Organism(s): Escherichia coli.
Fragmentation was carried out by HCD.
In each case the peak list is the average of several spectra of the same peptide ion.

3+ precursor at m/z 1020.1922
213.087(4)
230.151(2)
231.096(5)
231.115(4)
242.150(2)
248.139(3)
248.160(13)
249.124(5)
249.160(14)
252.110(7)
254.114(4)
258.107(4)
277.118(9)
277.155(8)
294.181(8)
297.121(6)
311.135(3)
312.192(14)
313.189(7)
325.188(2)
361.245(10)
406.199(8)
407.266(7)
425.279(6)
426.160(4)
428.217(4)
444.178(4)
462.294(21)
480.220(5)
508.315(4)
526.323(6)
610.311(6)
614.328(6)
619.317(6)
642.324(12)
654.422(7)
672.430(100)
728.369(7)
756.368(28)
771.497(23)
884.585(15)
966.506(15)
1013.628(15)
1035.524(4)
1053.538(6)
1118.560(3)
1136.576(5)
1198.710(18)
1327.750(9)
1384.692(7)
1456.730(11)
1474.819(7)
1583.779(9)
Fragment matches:
m/z 248.160: y2 +TK
m/z 361.245: y3 +L
m/z 462.294: y4 +T
m/z 672.430: y6 +PI
m/z 771.497: y7 +V
m/z 884.585: y8 +I
m/z 1013.628: y9 +E
m/z 1198.710: y11 +GQ
m/z 1327.750: y12 +E
m/z 1474.819: y13 +F
m/z 277.155: b2 +YI
m/z 406.199: b3 +E
m/z 642.324: b5 +VH
m/z 756.368: b6 +N
m/z 966.506: b8 +PL
m/z 1053.538: b9 +S
m/z 1384.692: b12 +TTE
m/z 728.369: b13^2 +A
m/z 1456.730: b26^2
m/z 230.151: y2-18
m/z 654.422: y6-18
m/z 1035.524: b9-18
m/z 1136.576: b10-18
m/z 619.317: b11-18^2
m/z 249.160: a2
m/z 614.328: a5
m/z 213.087: TE-18 internal
m/z 231.096: TE internal
m/z 249.124: Q[Deamidated]F-28 internal
m/z 252.110: HN internal
m/z 258.107: QE internal
m/z 277.118: Q[Deamidated]F internal
m/z 294.181: PIT-18 internal
m/z 312.192: PIT internal
m/z 325.188: NPL internal
m/z 425.279: PITL internal
m/z 428.217: GQEI internal
m/z 444.178: EGQE internal
m/z 480.220: EVHN internal
m/z 526.323: PITLT internal
Potential peptides:
#1 YIEVHNPLSTTEAQ[Deamidated]FEGQEIVPITLTK 0.99
Chemical formula: C138H216N32O46 | Matched intensity: 88% | Cleavages seen: 19 of 26 | Species: Escherichia coli | Order taken from the database: Y1-I2, V4-H5, P7-L8, T10-E12, G17-Q18, P22-I23